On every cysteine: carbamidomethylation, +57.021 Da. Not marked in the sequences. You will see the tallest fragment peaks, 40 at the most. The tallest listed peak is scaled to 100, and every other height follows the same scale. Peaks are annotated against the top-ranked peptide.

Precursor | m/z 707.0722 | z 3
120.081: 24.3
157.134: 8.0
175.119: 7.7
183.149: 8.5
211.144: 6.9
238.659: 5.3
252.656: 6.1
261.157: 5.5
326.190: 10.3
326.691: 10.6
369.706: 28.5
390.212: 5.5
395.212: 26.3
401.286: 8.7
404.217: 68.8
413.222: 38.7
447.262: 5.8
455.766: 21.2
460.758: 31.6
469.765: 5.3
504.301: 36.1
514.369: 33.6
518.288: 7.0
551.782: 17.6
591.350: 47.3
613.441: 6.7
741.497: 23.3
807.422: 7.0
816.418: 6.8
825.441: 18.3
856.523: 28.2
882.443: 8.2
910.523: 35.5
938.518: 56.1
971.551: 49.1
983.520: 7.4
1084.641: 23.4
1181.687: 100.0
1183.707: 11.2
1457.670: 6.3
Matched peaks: 1181.687 (y10) | 404.217 (b7-H2O(2+)) | 938.518 (b8) | 971.551 (y8) | 591.350 (y10(2+)) | 413.222 (b7(2+)) | 504.301 (b4) | 910.523 (a8) | 514.369 (y4) | 460.758 (b8-H2O(2+)) | 369.706 (b6(2+)) | 856.523 (y7) | 120.081 (immonium F) | 1084.641 (y9) | 741.497 (y6) | 825.441 (b7) | 326.190 (b5(2+)) | 401.286 (y3) | 183.149 (internal IP-CO) | 175.119 (y1) | 807.422 (b7-H2O) | 518.288 (b9(2+)) | 211.144 (internal IP) | 613.441 (y5) | 252.656 (b4(2+)) | 469.765 (b8(2+))
Proposed sequence: RIPHFSSLPLDDQVILLR
Confidence: 99%
Chemical formula: C97H159N27O26
Calculated monoisotopic mass: 2118.1950 Da
Mass error: -0.1 ppm
Share of listed intensity explained: 83%
Bonds covered: 13 of 17
From protein: Retinoic acid receptor RXR-beta (RXRB, P28702)
Observed mass: 2118.195 Da
Residues whose order the peaks leave open: R1-H4

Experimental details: This sample is of Homo sapiens origin. Conditions of this sample: run type: fraction series; strain: HEK293; material: cells; dose: 250 µg peptide; fraction: 04. Digest: trypsin. Fragmentation was done with HCD.